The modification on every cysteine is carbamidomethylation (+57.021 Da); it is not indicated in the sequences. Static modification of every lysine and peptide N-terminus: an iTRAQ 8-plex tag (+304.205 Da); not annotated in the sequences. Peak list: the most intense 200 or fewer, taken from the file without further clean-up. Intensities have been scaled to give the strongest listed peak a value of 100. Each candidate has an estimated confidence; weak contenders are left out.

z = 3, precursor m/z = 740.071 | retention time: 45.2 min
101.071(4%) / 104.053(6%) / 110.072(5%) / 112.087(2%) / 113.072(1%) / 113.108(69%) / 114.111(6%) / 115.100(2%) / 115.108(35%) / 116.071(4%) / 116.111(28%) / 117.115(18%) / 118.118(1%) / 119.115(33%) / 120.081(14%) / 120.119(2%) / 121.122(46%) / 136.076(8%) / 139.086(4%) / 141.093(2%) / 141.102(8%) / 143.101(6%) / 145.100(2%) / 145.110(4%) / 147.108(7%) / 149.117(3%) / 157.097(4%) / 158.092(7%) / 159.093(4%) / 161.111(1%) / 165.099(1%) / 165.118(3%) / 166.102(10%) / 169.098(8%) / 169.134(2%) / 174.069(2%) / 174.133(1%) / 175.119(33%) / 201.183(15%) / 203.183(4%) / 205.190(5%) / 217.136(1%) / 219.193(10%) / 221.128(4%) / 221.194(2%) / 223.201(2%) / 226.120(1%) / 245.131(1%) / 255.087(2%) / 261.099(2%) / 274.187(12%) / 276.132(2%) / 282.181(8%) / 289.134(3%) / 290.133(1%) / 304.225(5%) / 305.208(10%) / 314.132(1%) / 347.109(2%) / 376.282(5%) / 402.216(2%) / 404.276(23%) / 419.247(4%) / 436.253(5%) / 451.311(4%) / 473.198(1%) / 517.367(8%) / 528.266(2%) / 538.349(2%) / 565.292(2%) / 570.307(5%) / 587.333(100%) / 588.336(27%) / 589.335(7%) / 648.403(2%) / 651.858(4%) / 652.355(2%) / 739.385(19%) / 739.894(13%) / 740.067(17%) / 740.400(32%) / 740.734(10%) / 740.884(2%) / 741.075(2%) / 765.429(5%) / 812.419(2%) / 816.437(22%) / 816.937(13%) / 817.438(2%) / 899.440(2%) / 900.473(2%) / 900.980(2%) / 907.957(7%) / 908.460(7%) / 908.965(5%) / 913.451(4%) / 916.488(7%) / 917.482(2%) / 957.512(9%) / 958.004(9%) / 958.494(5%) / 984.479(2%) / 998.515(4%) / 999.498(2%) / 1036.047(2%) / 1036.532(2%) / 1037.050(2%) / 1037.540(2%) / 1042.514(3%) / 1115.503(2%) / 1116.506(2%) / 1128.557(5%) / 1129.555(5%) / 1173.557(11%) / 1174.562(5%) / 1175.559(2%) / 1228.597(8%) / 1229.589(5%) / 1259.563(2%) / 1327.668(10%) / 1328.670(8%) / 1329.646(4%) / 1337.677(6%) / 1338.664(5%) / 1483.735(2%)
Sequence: VLMATNRPDTLDPALMR (high, 99%)
Elemental formula: C88[13C]7H164N27[15N]O28S2
Calculated monoisotopic mass: 2217.1916 Da
Explained intensity: 65%
Backbone bonds with an ion: 8 of 16
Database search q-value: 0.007
Observed mass: 2217.191 Da
Residues the ladder does not order: A4-R7, P8-D9, T10-D12, P13-A14, L15-M16
Fragment assignments: 587.333 is y5, 113.108 is tag reporter, 121.122 is tag reporter, 115.108 is tag reporter, 119.115 is tag reporter, 175.119 is y1, 740.400 is parent^3 M+1, 116.111 is tag reporter, 588.336 is y5 M+1, 404.276 is b1, 816.437 is b12^2, 117.115 is tag reporter, 740.067 is parent^3, 816.937 is b12^2 M+1, 740.734 is parent^3 M+2, 517.367 is b2, 141.102 is PA-28 internal, 169.098 is PA internal, 282.181 is PAL internal, 908.460 is y16^2 M+1, 158.092 is y1-17, 907.957 is y16^2, 589.335 is y5 M+2, 916.488 is y8, 104.053 is immonium M, 114.111 is tag reporter, 1128.557 is y10, 908.965 is y16^2 M+2, 570.307 is y5-17, 1129.555 is y10 M+1, 376.282 is a1, 419.247 is y3, 651.858 is b9^2, 289.134 is y2-17, 900.473 is b14^2, 817.438 is b12^2 M+2, 899.440 is y16-17^2, 112.087 is immonium R-17, 648.403 is b3, 900.980 is b14^2 M+1, 402.216 is y3-17, 741.075 is parent^3 M+3, 652.355 is b9^2 M+1, 120.119 is tag reporter, 217.136 is LM-28 internal, 118.118 is tag reporter, 245.131 is LM internal, 314.132 is PDT internal

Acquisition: Digested with trypsin. What were the spectra measured on? Q Exactive.